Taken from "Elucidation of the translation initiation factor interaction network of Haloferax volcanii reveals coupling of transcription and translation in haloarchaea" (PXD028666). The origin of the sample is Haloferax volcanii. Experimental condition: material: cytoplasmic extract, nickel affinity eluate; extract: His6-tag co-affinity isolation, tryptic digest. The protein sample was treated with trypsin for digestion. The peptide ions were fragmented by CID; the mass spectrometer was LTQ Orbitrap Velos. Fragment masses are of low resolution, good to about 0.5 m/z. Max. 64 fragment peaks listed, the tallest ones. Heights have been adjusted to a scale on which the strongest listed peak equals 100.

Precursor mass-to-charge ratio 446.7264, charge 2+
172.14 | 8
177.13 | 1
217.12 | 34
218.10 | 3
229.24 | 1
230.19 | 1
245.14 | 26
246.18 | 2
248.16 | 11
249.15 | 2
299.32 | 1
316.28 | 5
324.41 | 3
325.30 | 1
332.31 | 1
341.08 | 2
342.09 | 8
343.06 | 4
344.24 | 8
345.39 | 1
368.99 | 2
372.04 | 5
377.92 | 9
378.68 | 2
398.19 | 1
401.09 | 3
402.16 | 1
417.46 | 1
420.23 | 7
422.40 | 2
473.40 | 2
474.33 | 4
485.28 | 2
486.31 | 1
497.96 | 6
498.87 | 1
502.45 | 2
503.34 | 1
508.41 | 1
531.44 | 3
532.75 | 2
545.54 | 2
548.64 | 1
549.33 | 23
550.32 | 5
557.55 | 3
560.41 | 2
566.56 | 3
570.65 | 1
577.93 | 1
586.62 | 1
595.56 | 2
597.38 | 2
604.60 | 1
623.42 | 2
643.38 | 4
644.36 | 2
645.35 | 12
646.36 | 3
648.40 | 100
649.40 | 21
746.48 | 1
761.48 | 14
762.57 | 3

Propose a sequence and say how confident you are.
1. MLVEGDTK 99%

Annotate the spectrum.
{"648.40": "y6", "217.12": "a2", "245.14": "b2", "549.33": "y5", "649.40": "y6 isotope", "761.48": "y7", "645.35": "b6", "248.16": "y2", "344.24": "b3", "420.23": "y4", "316.28": "a3", "550.32": "y5 isotope", "762.57": "y7 isotope", "646.36": "b6 isotope", "473.40": "b4"}